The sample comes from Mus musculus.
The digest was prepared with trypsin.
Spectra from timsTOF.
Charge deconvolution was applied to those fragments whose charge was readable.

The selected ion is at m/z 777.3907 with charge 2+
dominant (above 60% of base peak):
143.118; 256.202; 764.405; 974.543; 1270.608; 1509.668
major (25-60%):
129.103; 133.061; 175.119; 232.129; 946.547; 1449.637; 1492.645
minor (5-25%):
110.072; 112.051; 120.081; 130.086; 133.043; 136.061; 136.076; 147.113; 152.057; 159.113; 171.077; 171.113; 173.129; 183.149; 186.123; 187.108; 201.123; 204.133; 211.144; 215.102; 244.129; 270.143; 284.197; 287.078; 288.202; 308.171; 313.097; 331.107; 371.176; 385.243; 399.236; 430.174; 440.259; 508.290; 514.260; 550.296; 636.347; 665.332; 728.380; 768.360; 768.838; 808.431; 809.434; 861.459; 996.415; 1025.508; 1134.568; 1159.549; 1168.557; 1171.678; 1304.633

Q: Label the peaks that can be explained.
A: 133.061 y1, 232.129 y2, 201.123 b2, 508.290 b5, 636.347 b6, 764.405 b7, 861.459 b8, 974.543 b9, 1134.568 b10, 215.102 y2-NH3, 1304.633 b12-H2O, 173.129 a2, 946.547 a9, 308.171 int GLH, 371.176 int PLC(cam), 110.072 Imm-H, 133.043 Imm-C(cam)

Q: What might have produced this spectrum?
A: {"VTGLHQQPLC(cam)TSVN": "almost certain, 99%"}

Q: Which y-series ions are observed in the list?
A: y1 and y2.

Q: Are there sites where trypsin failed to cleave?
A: No site was missed.